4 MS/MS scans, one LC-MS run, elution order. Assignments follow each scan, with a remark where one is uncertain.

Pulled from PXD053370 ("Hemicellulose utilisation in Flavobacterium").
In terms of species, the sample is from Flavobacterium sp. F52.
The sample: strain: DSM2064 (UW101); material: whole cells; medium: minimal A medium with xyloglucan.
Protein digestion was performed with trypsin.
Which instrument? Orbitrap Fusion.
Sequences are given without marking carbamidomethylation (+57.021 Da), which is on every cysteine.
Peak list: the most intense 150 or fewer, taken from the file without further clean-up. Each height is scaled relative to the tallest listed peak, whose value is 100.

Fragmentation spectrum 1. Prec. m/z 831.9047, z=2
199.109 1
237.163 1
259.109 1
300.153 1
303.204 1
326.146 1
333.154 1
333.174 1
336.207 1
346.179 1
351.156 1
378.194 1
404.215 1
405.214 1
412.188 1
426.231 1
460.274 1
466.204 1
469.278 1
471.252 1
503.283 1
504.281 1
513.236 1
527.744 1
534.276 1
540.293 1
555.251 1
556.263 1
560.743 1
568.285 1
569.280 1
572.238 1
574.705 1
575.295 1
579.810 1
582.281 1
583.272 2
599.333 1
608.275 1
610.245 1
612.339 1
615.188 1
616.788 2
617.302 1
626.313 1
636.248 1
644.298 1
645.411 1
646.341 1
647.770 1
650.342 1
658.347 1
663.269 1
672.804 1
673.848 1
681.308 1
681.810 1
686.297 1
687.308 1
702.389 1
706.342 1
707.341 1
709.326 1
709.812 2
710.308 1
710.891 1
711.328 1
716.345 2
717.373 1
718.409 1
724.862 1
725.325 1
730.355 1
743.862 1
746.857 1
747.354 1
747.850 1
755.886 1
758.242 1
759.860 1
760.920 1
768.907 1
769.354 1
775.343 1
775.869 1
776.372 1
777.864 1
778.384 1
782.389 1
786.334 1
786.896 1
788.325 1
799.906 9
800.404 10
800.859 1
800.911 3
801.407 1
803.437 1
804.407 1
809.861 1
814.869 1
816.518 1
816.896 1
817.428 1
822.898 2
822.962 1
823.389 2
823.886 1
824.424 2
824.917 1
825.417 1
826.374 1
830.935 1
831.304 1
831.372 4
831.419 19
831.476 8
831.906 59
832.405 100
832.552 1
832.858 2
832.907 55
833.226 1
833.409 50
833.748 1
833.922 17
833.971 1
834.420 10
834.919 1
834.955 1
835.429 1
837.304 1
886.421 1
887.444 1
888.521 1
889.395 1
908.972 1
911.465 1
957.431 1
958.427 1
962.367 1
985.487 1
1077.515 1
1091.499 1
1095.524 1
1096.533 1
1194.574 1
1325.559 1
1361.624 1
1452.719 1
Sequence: IGM[+15.9949]LHGNSMFANAGVK
P(correct): 90%
Modified residues: oxidation on M3
Chemical formula: C71H115N21O21S2
Precursor error: -4.2 ppm
Matched intensity: 69%
Identified fragments:
303.20 → y3+
471.25 → y5-NH3+
568.29 → b5+
608.28 → y12-NH3++
616.79 → y12++
709.33 → b14++
746.86 → y14++
747.35 → y14++ isotope
747.85 → y14++ 2nd isotope
799.91 → prec-CH4SO++
800.40 → prec-CH4SO++ isotope
800.91 → prec-CH4SO++ 2nd isotope
801.41 → prec-CH4SO++ 3rd isotope
822.90 → prec-H2O++
823.39 → prec-NH3++
823.89 → prec-NH3++ isotope
826.37 → b8+
831.91 → prec++
832.41 → prec++ isotope
832.91 → prec++ 2nd isotope
833.41 → prec++ 3rd isotope
957.43 → b9+
958.43 → b9+ isotope
1077.52 → y11-H2O+
1095.52 → y11+
1096.53 → y11+ isotope

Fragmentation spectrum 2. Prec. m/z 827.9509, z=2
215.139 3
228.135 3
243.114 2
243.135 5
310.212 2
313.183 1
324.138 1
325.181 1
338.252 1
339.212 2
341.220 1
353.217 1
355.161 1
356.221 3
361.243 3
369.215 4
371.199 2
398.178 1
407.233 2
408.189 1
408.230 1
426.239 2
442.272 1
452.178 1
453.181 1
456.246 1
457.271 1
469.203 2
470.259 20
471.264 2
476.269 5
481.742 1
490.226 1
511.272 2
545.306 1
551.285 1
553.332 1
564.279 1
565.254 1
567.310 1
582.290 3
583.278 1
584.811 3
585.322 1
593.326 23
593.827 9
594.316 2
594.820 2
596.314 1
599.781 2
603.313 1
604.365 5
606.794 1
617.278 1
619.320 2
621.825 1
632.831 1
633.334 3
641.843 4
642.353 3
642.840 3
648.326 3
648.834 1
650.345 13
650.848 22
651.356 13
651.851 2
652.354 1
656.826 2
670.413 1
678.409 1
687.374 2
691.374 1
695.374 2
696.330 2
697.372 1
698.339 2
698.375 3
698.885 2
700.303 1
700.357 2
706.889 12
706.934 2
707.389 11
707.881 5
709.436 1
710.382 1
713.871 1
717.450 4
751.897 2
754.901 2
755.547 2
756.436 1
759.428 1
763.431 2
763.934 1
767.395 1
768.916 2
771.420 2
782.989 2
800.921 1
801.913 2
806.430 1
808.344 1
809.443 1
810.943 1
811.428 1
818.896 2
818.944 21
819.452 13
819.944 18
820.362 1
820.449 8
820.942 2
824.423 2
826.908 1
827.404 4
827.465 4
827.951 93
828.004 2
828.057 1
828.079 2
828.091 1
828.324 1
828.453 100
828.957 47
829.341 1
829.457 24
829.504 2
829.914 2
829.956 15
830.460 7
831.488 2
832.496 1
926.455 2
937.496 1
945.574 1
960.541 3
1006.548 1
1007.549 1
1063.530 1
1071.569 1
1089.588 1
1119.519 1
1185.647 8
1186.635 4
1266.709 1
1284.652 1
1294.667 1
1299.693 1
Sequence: ELINPQENIKDTLK
P(correct): 99%
Modified residues: none
Chemical formula: C72H123N19O25
Precursor error: -3.9 ppm
Matched intensity: 42%
Identified fragments:
215.14 → a2+
228.14 → internal-IN
243.14 → b2+
341.22 → internal-LIN
355.16 → internal-PQE
356.22 → b3+
361.24 → y3+
469.20 → internal-NPQE
470.26 → b4+
471.26 → b4+ isotope
476.27 → y4+
567.31 → b5+
582.29 → internal-PQENI
584.81 → y10-NH3++
593.33 → y10++
593.83 → y10++ isotope
604.37 → y5+
641.84 → y11-NH3++
650.35 → y11++
695.37 → b6+
698.38 → y12-NH3++
706.89 → y12++
707.39 → y12++ isotope
710.38 → internal-PQENIK
717.45 → y6+
754.90 → b13++
763.43 → y13++
763.93 → y13++ isotope
818.94 → prec-H2O++
819.45 → prec-H2O++ isotope
824.42 → b7+
827.95 → prec++
831.49 → y7+
832.50 → y7+ isotope
960.54 → y8+
1071.57 → y9-NH3+
1185.65 → y10+
1294.67 → b11+
1299.69 → y11+

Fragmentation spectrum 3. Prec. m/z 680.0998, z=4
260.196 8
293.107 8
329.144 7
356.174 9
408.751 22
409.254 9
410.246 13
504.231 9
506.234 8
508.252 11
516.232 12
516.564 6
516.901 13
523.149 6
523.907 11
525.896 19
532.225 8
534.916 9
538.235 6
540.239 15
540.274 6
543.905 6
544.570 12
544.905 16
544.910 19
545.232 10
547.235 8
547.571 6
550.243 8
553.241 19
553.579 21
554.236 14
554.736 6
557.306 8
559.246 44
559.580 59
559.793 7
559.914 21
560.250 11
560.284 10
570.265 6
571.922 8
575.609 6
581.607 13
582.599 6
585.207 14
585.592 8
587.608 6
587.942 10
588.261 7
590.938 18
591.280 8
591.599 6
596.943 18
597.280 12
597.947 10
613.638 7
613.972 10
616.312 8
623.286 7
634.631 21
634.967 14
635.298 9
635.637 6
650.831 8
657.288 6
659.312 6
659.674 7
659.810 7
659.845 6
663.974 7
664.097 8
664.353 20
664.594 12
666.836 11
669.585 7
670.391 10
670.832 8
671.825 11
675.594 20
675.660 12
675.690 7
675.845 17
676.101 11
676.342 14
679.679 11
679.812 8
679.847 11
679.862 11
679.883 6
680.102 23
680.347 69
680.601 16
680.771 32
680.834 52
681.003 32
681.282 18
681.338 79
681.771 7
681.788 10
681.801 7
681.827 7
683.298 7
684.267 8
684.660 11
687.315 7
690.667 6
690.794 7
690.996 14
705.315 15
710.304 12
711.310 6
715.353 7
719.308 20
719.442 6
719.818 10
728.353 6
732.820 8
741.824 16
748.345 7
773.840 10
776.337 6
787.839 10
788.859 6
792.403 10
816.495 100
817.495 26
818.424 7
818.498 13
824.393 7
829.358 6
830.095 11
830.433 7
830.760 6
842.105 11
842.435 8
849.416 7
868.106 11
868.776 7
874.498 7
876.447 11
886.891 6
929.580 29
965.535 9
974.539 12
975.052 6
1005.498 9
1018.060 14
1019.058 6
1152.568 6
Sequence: GHADGM[+15.9949]VSGAAHTTQHTILPALQFIK
P(correct): 90%
Modified residues: oxidation on M6
Chemical formula: C119H189N35O36S
Precursor error: -2.0 ppm
Matched intensity: 40%
Identified fragments:
260.20 → y2+
293.11 → b6++
408.75 → y7++
409.25 → y7++ isotope
545.23 → b12-H2O++
554.24 → b12++
554.74 → b12++ isotope
557.31 → internal-PALQF
559.25 → b17+++
559.58 → b17+++ isotope
559.91 → b17+++ 2nd isotope
560.25 → b17+++ 3rd isotope
585.21 → b6+
596.94 → b18+++
597.28 → b18+++ isotope
634.63 → b19+++
634.97 → b19+++ isotope
635.30 → b19+++ 2nd isotope
635.64 → b19+++ 3rd isotope
664.10 → prec-CH4SO++++
664.35 → prec-CH4SO++++ isotope
670.39 → internal-PALQFI
675.59 → prec-H2O++++
675.85 → prec-NH3++++
676.10 → prec-NH3++++ isotope
680.10 → prec++++
680.35 → prec++++ isotope
680.60 → prec++++ 2nd isotope
684.27 → b7+
690.67 → b21+++
691.00 → b21+++ isotope
710.30 → b15-H2O++
719.31 → b15++
719.44 → y6+
728.35 → b22+++
787.84 → b16++
816.50 → y7+
817.50 → y7+ isotope
818.50 → y7+ 2nd isotope
829.36 → b17-H2O++
874.50 → y15++
929.58 → y8+
965.54 → y18-NH3++

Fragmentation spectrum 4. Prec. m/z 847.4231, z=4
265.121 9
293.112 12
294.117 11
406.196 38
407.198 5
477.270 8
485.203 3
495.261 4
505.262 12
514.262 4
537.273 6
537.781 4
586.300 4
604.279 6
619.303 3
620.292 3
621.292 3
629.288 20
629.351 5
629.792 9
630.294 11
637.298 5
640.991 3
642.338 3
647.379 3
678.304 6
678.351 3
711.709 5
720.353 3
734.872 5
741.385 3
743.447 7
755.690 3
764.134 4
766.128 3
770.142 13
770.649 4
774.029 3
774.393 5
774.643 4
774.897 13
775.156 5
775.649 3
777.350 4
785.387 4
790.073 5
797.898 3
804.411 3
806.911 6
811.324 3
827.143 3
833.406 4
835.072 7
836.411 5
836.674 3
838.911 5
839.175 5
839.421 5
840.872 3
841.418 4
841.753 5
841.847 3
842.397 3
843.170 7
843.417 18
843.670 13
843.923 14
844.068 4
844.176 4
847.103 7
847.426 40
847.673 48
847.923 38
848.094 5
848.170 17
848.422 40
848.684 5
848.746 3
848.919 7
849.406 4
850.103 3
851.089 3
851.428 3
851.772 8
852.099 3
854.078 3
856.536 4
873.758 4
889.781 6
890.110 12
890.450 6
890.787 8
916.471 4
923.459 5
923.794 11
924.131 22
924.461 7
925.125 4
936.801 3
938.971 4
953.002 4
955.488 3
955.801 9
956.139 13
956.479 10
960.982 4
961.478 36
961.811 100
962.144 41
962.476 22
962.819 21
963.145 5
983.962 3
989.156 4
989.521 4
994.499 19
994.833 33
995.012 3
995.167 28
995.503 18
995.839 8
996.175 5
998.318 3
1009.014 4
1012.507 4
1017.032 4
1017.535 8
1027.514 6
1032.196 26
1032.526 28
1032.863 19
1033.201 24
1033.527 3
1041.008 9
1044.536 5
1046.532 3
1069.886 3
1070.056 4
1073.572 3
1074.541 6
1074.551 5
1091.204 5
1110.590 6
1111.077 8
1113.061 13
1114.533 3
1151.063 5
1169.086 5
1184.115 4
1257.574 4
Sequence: YELVNTDWFSVLFRPSITQNHSLSFSGGGK
P(correct): 60%
Next best: another sequence or form (confidence 40%)
Identified fragments:
265.12 → a2+
293.11 → b2+
406.20 → b3+
407.20 → b3+ isotope
477.27 → a4+
505.26 → b4+
619.30 → b5+
678.35 → y19+++
720.35 → b6+
774.39 → y28++++
774.64 → y28++++ isotope
774.90 → y28++++ 2nd isotope
843.17 → prec-NH3++++
843.42 → prec-NH3++++ isotope
843.67 → prec-NH3++++ 2nd isotope
843.92 → prec-NH3++++ 3rd isotope
847.43 → prec++++
847.67 → prec++++ isotope
847.92 → prec++++ 2nd isotope
848.17 → prec++++ 3rd isotope
889.78 → y24+++
890.11 → y24+++ isotope
890.45 → y24+++ 2nd isotope
890.79 → y24+++ 3rd isotope
923.46 → y25+++
923.79 → y25+++ isotope
924.13 → y25+++ 2nd isotope
924.46 → y25+++ 3rd isotope
961.48 → y26+++
961.81 → y26+++ isotope
962.14 → y26+++ 2nd isotope
962.48 → y26+++ 3rd isotope
994.50 → y27+++
994.83 → y27+++ isotope
995.17 → y27+++ 2nd isotope
995.50 → y27+++ 3rd isotope
1017.03 → y19++
1017.54 → y19++ isotope
1032.20 → y28+++
1032.53 → y28+++ isotope
1032.86 → y28+++ 2nd isotope
1033.20 → y28+++ 3rd isotope